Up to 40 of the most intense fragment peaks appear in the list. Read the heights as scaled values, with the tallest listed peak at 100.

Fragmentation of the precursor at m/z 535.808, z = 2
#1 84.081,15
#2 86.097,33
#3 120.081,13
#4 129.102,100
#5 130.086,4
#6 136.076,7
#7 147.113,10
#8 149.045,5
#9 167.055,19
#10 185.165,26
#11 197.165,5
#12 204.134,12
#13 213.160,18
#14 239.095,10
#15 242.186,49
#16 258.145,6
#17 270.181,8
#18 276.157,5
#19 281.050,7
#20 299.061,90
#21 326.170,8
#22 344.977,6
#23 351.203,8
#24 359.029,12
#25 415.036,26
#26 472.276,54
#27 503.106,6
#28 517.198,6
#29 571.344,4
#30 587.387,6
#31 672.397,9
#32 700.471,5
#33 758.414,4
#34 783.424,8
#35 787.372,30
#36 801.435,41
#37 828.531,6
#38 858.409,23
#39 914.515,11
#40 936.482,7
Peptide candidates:
1. (cam)-VIETVPVEK: 45%
2. (cam)-VLETVPVEK: 45%
3. another sequence or form: 10%
Interpreted peaks, assuming the first: 129.102 (a1) | 472.276 (y4) | 242.186 (a2) | 801.435 (y7) | 86.097 (imm(L/I)) | 84.081 (imm(K-NH3)) | 914.515 (y8) | 147.113 (y1) | 672.397 (y6) | 783.424 (y7-H2O) | 326.170 (internal PVE) | 270.181 (b2) | 258.145 (y2-H2O) | 276.157 (y2) | 571.344 (y5) | 130.086 (y1-NH3)

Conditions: The sample comes from Flavobacterium johnsoniae. Digestion protease: trypsin. Measurements were performed with Q Exactive Plus as the instrument. Charge deconvolution was applied to those fragments whose charge was readable.